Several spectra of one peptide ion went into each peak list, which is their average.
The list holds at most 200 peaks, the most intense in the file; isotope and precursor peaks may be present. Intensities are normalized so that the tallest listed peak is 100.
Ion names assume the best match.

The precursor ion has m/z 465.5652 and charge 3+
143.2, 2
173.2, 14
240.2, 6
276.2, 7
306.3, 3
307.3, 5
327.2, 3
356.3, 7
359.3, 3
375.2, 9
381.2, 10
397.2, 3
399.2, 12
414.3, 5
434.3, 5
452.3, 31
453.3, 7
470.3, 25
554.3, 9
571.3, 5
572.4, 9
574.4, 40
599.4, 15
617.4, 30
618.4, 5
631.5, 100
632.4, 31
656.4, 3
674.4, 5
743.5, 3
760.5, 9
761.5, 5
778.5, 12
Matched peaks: 574.4: y5, 631.5: y6, 778.5: y7, 399.2: b4, 470.3: b5, 617.4: b6, 356.3: y3-H2O, 307.3: y6-H2O^2, 760.5: y7-H2O, 381.2: b4-H2O, 452.3: b5-H2O, 599.4: b6-H2O, 453.3: b5-H2O M+1, 618.4: b6 M+1, 632.4: y6 M+1
Peptide matches:
- SSHSAFFGSLQAR	strong, 90%
Modified residues: none; Chemical formula: C61H91N19O19; Calculated mass: 1393.6739 Da; Intensity explained: 77%; Bond coverage: 5 of 12

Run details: Material from Zea mays was analysed. The method of fragmentation was HCD. Fragment tolerance: 0.5 m/z.